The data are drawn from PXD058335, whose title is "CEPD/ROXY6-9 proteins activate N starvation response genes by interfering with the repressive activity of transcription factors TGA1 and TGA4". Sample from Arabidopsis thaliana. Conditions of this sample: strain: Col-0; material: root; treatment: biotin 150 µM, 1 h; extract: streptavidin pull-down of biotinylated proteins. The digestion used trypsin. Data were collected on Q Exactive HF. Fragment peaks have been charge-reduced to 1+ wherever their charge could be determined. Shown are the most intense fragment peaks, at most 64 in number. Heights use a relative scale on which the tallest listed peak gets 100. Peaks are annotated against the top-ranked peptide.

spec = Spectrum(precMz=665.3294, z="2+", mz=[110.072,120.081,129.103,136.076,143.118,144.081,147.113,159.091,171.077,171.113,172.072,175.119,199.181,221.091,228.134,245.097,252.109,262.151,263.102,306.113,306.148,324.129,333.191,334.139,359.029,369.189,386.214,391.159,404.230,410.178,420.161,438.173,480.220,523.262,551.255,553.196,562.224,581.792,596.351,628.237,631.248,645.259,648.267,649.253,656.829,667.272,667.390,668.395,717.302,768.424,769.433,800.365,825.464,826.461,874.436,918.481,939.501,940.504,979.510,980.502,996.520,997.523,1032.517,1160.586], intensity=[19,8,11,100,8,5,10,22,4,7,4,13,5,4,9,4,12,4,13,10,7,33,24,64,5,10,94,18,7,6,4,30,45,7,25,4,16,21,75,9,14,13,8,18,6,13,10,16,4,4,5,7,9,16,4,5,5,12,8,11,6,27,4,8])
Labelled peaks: 175.12 y1, 386.21 y3, 596.35 y5, 667.39 y6, 825.46 y8, 939.50 y9, 996.52 y10, 171.08 b2, 334.14 b3, 391.16 b4, 562.22 b6, 369.19 y3-NH3, 404.23 y8-H2O^2, 645.26 b7-H2O, 306.15 a3, 172.07 int(GN), 221.09 int(YG), 136.08 Imm-Y
Match: (fo)-AAYGNGTAPIPNR, 0.90
PTMs: formylation on the N-terminus
Formula: C57H88N18O19
Calculated mass: 1328.6473 Da
Matched intensity: 46%
Bonds covered: 9 of 12
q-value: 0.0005